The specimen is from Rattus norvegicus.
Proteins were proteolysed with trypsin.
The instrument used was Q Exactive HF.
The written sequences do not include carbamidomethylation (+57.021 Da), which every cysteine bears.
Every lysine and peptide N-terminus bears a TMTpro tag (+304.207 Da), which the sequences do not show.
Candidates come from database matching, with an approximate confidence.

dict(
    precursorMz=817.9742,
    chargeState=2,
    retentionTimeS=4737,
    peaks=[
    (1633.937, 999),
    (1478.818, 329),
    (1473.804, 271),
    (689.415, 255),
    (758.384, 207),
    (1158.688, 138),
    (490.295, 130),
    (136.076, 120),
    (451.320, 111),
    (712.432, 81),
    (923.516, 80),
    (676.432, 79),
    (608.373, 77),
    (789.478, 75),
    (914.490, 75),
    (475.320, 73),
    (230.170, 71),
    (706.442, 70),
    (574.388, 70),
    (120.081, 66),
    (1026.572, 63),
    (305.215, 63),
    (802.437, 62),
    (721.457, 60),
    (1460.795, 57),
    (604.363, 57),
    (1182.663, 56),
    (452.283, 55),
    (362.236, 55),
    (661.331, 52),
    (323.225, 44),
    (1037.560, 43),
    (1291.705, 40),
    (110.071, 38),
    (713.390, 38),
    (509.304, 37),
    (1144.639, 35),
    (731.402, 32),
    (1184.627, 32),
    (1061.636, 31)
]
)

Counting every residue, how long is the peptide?
Peptide length = 9 residues.

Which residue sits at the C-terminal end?
K = lysine.

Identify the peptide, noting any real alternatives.
1. FGVLSDNFK (almost certain)

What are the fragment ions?
y1: 451.320
y3: 712.432
b6: 923.516
b3: 608.373
y5: 914.490
imm(F): 120.081
intact tag: 305.215
b4: 721.457
b1: 452.283
b7: 1037.560
b2: 509.304
b8: 1184.627

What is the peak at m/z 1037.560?
It is b7 at m/z 1037.560: the first 7 residues (FGVLSDN), charge 1+.

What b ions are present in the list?
b1, b2, b3, b4, b6, b7 and b8.